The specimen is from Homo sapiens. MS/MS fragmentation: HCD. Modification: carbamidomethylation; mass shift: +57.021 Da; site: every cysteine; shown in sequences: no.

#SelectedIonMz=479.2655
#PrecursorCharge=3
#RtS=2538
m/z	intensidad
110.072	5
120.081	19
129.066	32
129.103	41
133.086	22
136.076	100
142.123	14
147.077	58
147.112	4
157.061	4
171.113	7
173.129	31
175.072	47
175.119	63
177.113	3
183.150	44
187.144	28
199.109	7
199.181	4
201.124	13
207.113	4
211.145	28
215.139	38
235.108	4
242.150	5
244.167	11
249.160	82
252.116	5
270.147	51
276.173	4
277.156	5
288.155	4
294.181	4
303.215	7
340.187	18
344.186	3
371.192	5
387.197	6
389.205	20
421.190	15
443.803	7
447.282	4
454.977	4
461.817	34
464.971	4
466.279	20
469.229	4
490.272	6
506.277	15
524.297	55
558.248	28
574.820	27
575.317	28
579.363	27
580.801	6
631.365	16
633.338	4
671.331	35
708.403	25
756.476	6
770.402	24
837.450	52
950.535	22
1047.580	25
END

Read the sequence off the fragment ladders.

Taking the precursor at m/z 479.2655 with its charge of 3+, we get a neutral mass of 1434.775 Da.

y series (read from the C-terminus; start 19.018, water plus a proton):
y1 175.119: +156.101 = R
y2 303.215: +128.096 = K
y3 466.279: +163.064 = Y
y4 579.363: +113.084 = L/I
y5 708.403: +129.040 = E
y6 837.450: +129.047 = E
y7 950.535: +113.085 = L/I
y8 1047.580: +97.045 = P
How far from the last y ion to MH+? 388.20 = an open gap

b series, N-terminal residue first, counted from a proton (1.007):
b2 175.072: +174.065 = a gap consistent with S + S
b3 288.155: +113.083 = L/I
b4 389.205: +101.050 = T

These singly charged ions give only part of the sequence: <174.065>LTPLEELYKR. Any L could be I.

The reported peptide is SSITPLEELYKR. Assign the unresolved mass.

174.065 Da is SS, whose residues add up to 174.064.
The whole peptide comes to 1434.772 Da, against 1434.775 measured.

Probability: 0.99
Peak assignments: 175.12 y1 +R, 303.22 y2 +K, 466.28 y3 +Y, 579.36 y4 +L, 708.40 y5 +E, 837.45 y6 +E, 950.54 y7 +L, 1047.58 y8 +P, 524.30 y8++, 574.82 y9++ +T, 631.37 y10++ +I, 175.07 b2 +SS, 288.16 b3 +I, 389.21 b4 +T, 157.06 b2-H2O, 270.15 b3-H2O, 371.19 b4-H2O, 147.08 a2, 171.11 TP-CO internal, 173.13 SI-CO internal, 183.15 PL-CO internal, 187.14 IT-CO internal, 199.11 TP internal, 201.12 SI internal, 211.15 PL internal, 215.14 IT internal, 249.16 LY-CO internal, 277.16 LY internal, 340.19 PLE internal, 469.23 PLEE internal, 136.08 Y immonium, 575.32 y9++ 13C